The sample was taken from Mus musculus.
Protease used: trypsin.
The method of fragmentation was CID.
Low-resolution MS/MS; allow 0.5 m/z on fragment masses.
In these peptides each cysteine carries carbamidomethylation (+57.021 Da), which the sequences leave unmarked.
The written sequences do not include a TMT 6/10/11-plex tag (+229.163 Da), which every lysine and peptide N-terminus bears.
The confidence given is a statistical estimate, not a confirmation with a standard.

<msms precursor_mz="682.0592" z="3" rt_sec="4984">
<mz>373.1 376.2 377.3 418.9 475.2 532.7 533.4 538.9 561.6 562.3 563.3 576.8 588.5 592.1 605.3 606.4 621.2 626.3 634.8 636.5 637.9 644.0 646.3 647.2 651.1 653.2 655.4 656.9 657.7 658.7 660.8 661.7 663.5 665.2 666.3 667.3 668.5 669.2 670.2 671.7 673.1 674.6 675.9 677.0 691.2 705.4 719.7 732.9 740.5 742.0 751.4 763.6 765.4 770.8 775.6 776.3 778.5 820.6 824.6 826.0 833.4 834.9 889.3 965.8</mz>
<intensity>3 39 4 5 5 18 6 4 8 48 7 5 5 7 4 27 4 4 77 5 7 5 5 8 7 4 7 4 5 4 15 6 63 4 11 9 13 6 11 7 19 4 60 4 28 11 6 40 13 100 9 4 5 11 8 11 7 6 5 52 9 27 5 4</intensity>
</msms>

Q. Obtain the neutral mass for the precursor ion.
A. By the relation M = (m/z − 1.00728) × 3, M is 2043.156 Da.

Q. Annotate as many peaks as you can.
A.
376.2,y1
377.3,y1 iso1
475.2,b6++
532.7,b7++
562.3,y2
563.3,y2 iso1
606.4,b8++
634.8,b9++
663.5,y3
675.9,p-H2O+++
691.2,b10++
732.9,b11-H2O++
742.0,b11++
776.3,y4
826.0,b12-H2O++
833.4,y5
834.9,b12++

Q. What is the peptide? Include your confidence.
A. LHEQVLDFGLTWK
Posterior probability: 99%

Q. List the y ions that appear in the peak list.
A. y1, y2, y3, y4 and y5.

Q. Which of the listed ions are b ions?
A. b6, b7, b8, b9, b10, b11 and b12.

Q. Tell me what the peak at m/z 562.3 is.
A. That peak, m/z 562.3, is y2: the last 2 residues (WK), charge 1+.